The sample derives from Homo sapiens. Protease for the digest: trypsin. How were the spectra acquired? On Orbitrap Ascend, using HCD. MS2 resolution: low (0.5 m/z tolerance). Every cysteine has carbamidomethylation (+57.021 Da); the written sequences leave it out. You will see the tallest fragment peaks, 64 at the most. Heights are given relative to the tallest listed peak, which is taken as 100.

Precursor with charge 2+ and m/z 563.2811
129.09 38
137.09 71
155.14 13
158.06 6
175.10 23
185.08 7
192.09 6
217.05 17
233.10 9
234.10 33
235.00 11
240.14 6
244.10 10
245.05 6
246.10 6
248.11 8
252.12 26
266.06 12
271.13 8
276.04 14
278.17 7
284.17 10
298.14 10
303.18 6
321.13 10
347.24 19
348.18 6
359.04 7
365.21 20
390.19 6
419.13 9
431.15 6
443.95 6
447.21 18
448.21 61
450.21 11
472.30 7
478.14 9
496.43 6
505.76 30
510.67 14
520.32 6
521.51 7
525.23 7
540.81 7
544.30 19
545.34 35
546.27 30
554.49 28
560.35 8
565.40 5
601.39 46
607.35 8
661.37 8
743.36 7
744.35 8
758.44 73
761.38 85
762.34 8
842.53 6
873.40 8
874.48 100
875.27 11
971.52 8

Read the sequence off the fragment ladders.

With m/z 563.2811 and charge 2+, the precursor has a neutral mass of 1124.548 Da.

The y series goes from the C-terminus, and its starting value is water plus a proton (19.018):
y(n) 155.14: +136.12 = an unresolved gap
y(n) 284.17: +129.03 = E
y(n) 447.21: +163.04 = Y
y(n) 544.30: +97.09 = P
y(n) 601.39: +57.09 = G
y(n) 761.38: +159.99 = C(+57.02)
y(n) 874.48: +113.10 = L/I
Step from the last y ion to MH+: 251.07 = possibly H + N

b-ion series, N-terminus onward, starting at 1.007 (a proton):
b2 252.12: +251.11 = possibly H + N
b3 365.21: +113.09 = L/I
b4 525.23: +160.02 = C(+57.02)
b(n) 842.53: +317.30 = possibly M + W
b(n) 971.52: +128.99 = E
Last b ion to MH+ minus water: 136.02 = an unresolved gap

These singly charged ions give only part of the sequence: [251.11]LCGPYE[136.12]. Mass does not tell L from I, so L stands for either.

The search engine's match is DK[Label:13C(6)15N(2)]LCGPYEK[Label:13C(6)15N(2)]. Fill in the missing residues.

- DK[Label:13C(6)15N(2)]: calculated 251.136, observed 251.11
- K[Label:13C(6)15N(2)]: calculated 136.109, observed 136.12
Total: 1124.551 Da calculated, 1124.548 Da from the precursor.

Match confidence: 0.99
Peak assignments:
  137.09 y1-H2O
  155.14 y1
  234.10 b2-H2O
  252.12 b2
  284.17 y2
  347.24 b3-H2O
  365.21 b3
  447.21 y3
  505.76 y8++
  525.23 b4
  544.30 y4
  554.49 parent-H2O++
  565.40 b5-NH3
  601.39 y5
  661.37 b6-H2O
  743.36 y6-H2O
  744.35 y6-NH3
  761.38 y6
  762.34 y6 isotope
  842.53 b7
  874.48 y7
  971.52 b8